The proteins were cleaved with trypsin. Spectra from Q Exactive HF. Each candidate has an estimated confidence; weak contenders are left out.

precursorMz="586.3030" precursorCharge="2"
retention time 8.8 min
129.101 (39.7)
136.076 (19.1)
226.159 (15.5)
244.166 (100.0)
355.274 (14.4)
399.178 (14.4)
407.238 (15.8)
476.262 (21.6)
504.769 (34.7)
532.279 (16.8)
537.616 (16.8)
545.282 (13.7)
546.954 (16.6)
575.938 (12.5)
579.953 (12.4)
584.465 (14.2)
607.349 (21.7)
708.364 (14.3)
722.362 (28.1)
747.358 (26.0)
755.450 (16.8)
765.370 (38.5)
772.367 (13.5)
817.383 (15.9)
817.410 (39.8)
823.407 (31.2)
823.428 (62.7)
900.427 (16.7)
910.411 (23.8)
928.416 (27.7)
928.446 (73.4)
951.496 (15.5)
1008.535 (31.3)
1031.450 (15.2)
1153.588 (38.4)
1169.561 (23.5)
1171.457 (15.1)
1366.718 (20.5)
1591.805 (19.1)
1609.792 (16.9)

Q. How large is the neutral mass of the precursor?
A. M = (m/z − 1.00728) × 2 = 1170.591 Da.

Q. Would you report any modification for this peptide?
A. None to report.

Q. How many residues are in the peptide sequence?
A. Length: 10 residues.

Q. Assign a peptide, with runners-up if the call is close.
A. YGKTDSLYPK, probability 99%

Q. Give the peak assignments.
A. 129.101 (y1-H2O) | 136.076 (imm. Y) | 244.166 (y2) | 476.262 (y8^2) | 504.769 (y9^2) | 607.349 (y5) | 722.362 (y6) | 747.358 (b7-H2O) | 765.370 (b7) | 823.428 (y7) | 928.446 (b8) | 951.496 (y8) | 1008.535 (y9)

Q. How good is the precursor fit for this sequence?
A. The calculated value is m/z 586.3033, and the resulting error is -0.5 ppm.